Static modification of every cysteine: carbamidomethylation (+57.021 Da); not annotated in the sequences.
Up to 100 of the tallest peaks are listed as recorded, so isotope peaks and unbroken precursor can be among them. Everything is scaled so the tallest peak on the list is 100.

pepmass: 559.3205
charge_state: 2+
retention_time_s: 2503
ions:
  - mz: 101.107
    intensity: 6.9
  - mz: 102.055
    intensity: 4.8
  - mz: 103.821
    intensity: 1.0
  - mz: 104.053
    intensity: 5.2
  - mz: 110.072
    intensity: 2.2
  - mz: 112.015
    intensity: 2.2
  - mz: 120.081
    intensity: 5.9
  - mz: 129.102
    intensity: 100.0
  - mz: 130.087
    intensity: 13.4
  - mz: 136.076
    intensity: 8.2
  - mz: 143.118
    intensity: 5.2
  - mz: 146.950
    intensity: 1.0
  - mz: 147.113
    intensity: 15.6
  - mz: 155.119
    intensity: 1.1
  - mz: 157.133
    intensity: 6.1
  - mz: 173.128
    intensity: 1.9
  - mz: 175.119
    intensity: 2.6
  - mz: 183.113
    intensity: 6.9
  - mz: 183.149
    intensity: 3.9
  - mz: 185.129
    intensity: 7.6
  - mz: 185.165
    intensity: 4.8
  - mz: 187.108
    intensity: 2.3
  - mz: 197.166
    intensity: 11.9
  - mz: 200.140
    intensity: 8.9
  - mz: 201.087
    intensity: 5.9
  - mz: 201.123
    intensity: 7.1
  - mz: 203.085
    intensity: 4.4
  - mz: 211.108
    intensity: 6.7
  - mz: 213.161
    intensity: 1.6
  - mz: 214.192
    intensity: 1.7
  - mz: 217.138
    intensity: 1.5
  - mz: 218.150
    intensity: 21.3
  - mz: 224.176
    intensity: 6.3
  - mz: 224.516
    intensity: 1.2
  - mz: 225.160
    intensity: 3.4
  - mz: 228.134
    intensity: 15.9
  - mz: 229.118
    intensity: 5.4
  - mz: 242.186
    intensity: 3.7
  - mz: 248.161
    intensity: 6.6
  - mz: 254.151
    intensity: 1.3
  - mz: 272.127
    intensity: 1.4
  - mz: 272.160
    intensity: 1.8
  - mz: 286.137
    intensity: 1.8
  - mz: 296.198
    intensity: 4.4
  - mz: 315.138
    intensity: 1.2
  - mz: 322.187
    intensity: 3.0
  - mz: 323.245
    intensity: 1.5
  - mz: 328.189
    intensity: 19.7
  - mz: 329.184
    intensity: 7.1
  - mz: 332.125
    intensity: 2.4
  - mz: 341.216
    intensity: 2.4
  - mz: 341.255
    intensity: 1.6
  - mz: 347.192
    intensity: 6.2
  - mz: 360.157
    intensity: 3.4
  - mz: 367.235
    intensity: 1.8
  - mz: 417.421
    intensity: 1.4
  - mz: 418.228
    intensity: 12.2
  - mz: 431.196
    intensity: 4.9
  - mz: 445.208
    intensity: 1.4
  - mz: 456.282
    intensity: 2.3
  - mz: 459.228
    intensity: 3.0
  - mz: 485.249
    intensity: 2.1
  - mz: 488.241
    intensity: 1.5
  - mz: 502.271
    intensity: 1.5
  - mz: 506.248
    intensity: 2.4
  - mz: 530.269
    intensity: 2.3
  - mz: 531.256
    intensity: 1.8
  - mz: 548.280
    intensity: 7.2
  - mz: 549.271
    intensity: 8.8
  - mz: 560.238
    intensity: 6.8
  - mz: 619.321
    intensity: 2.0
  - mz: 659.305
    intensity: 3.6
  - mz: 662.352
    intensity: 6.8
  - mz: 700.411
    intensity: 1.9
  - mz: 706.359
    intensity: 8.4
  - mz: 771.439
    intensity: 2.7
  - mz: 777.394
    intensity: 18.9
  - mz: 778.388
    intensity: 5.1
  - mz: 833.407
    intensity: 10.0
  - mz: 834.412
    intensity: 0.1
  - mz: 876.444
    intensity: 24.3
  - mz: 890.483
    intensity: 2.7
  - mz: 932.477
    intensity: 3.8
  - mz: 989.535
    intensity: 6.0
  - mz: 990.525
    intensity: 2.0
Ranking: {"KLVDLMAEAK": "99%"}
Modified residues: none | Molecular formula: C49H88N12O15S | Theoretical neutral mass: 1116.6213 Da | Precursor error: +4.6 ppm | Explained intensity: 58% | Backbone bonds with an ion: 9 of 9 | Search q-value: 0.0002 | From protein: Electron transfer flavoproteinalpha/beta-subunit (TPE_1252, S5ZMC3) | Observed mass: 1116.626 Da | Order taken from the database: none
Fragment ions: 101.107 a1 | 102.055 immonium E | 104.053 immonium M | 129.102 y1-H2O | 130.087 y1-NH3 | 147.113 y1 | 200.140 y2-H2O | 201.123 y2-NH3 | 214.192 a2 | 218.150 y2 | 224.176 b2-H2O | 225.160 b2-NH3 | 242.186 b2 | 323.245 b3-H2O | 328.189 internal-LVD | 329.184 y3-H2O | 332.125 internal-MAE | 341.255 b3 | 347.192 y3 | 360.157 internal-DLM | 418.228 y4 | 431.196 internal-DLMA | 445.208 internal-LMAE | 456.282 b4 | 459.228 internal-VDLM | 531.256 y5-H2O | 549.271 y5 | 662.352 y6 | 700.411 b6 | 771.439 b7 | 876.444 y8 | 989.535 y9

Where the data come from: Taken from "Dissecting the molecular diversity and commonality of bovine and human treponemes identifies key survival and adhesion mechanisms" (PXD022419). Conditions of this sample: organism: Treponema pedis; material: cell pellet. The digesting enzyme was trypsin. Instrument | Q Exactive.